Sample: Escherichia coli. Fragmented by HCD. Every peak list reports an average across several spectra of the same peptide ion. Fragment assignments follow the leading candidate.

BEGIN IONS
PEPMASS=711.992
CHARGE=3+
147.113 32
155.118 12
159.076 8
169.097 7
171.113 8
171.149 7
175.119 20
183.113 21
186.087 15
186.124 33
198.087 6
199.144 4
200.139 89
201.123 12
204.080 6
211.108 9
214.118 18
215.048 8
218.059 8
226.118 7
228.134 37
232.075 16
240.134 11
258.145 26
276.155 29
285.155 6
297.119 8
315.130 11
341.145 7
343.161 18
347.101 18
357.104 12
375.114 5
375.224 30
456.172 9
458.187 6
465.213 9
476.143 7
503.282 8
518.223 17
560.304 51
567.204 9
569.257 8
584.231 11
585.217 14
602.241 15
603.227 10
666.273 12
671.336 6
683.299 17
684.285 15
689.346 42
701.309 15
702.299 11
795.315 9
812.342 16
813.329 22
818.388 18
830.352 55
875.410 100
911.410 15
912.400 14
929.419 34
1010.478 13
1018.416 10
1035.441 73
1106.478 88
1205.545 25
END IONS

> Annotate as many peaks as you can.
147.113	y1+ +K
276.155	y2+ +E
375.224	y3+ +V
503.282	y4+ +Q
560.304	y5+ +G
689.346	y6+ +E
818.388	y7+ +E
875.410	y8+ +G
1035.441	y9+ +C(+57.02)
518.223	y9++
1106.478	y10+ +A
1205.545	y11+ +V
228.134	b2+ +NL
343.161	b3+ +D
458.187	b4+ +D
602.241	b6+ +GS
701.309	b7+ +V
830.352	b8+ +E
929.419	b9+ +V
258.145	y2-H2O+
671.336	y6-H2O+
1018.416	y9-NH3+
211.108	b2-NH3+
584.231	b6-H2O+
585.217	b6-NH3+
683.299	b7-H2O+
684.285	b7-NH3+
812.342	b8-H2O+
813.329	b8-NH3+
911.410	b9-H2O+
912.400	b9-NH3+
200.139	a2+
171.113	VA internal
171.149	VV-CO internal
186.087	GQ internal
199.144	VV internal
204.080	AC(+57.02)-CO internal
218.059	C(+57.02)G internal
232.075	AC(+57.02) internal
285.155	GQV internal
297.119	EGQ-H2O internal
315.130	EGQ internal
347.101	C(+57.02)GE internal
375.114	DDGS internal
476.143	C(+57.02)GEE internal

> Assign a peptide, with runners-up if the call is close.
NLDDGSVEVVAC(+57.02)GEEGQVEK - 99%

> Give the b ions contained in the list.
b2, b3, b4, b6, b7, b8 and b9.

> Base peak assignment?
The identity of the m/z 875.410 peak is y8+: the last 8 residues (GEEGQVEK), charge 1+.

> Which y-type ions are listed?
y1, y2, y3, y4, y5, y6, y7, y8, y9, y10 and y11.

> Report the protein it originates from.
Acylphosphatase (yccX, P0AB65), residues 38 to 57.